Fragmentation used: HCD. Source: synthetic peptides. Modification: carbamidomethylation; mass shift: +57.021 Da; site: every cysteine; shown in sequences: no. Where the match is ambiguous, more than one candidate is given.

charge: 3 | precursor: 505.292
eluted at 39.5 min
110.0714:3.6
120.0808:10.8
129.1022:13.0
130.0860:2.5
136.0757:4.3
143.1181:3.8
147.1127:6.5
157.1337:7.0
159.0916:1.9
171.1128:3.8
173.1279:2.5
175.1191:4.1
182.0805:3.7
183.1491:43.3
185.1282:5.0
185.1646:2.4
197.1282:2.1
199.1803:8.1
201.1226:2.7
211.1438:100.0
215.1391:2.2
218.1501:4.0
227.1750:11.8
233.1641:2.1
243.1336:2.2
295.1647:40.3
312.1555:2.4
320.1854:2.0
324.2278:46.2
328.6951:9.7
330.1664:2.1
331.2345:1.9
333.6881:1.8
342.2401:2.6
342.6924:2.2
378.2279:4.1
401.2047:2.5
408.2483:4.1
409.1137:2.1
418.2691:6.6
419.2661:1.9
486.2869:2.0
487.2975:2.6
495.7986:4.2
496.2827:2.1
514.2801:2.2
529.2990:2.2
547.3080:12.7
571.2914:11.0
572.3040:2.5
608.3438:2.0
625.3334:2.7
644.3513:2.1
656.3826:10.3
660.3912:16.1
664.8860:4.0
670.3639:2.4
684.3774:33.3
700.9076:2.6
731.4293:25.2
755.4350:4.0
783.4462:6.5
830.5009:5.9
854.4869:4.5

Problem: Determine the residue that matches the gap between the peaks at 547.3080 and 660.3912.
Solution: Taking the difference yields 113.0832, in agreement with leucine or isoleucine (L/I), residue mass 113.0841.

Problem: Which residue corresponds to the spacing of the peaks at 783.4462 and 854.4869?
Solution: The match is alanine (A): gap 71.0407, residue mass 71.0371.

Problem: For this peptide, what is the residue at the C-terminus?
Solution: That is lysine (K).

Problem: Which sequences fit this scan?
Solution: GTRQAGLVALESLAK
Probability: 99%

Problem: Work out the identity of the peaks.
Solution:
129.1022	y1-18
130.0860	y1-17
147.1127	y1
201.1226	y2-17
218.1501	y2
312.1555	internal LES-18
330.1664	internal LES
331.2345	y3
333.6881	b7-18^2
342.6924	b7^2
401.2047	internal ALES
418.2691	y4
486.2869	y14^3
529.2990	y5-18
547.3080	y5
571.2914	b6
656.3826	a7
660.3912	y6
684.3774	b7
731.4293	y7
783.4462	b8
830.5009	y8
854.4869	b9